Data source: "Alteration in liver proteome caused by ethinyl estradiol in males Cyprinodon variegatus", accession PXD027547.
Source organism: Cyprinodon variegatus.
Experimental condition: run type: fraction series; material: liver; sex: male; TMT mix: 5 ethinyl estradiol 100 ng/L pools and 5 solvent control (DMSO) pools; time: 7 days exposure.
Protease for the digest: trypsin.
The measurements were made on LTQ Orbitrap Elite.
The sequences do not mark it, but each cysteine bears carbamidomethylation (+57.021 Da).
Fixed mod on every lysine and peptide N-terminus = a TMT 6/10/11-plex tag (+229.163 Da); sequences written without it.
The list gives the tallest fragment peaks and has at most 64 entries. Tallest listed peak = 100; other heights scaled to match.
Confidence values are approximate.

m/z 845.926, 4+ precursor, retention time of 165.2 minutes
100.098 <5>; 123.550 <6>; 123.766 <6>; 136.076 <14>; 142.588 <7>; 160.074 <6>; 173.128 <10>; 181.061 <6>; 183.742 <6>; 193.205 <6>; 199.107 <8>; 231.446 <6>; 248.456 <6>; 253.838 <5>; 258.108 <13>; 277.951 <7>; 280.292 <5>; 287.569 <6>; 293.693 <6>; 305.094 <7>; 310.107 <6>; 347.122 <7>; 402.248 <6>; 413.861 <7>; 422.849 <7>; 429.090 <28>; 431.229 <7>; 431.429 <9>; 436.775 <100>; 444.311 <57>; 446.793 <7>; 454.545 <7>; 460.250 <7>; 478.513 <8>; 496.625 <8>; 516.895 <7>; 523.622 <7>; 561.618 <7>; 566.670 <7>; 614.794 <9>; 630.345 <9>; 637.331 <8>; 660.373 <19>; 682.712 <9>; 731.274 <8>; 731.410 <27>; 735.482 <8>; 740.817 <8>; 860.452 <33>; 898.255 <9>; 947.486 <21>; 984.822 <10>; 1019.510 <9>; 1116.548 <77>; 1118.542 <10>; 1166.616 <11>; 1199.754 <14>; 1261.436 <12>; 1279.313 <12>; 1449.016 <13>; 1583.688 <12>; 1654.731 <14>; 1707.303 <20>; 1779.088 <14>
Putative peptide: LTESAESASQYAVSLQEQLPTGAQEMINR
Probability correct: 90%
Alternatives: none
Theoretical neutral mass: 3379.6769 Da | Matched intensity: 25% | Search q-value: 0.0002 | Source protein: Apolipoprotein A-I-like (A0A3Q2G1M8) | Protein positions: 67-95 | Neutral mass: 3379.675 Da | Residues the ladder does not order: L1-S4, A8-L19, T21-M26, I27-R29
Annotated peaks: 136.076 (imm. Y) | 402.248 (y3) | 660.373 (b4) | 731.410 (b5) | 860.452 (b6) | 947.486 (b7) | 1019.510 (y9) | 1116.548 (y10)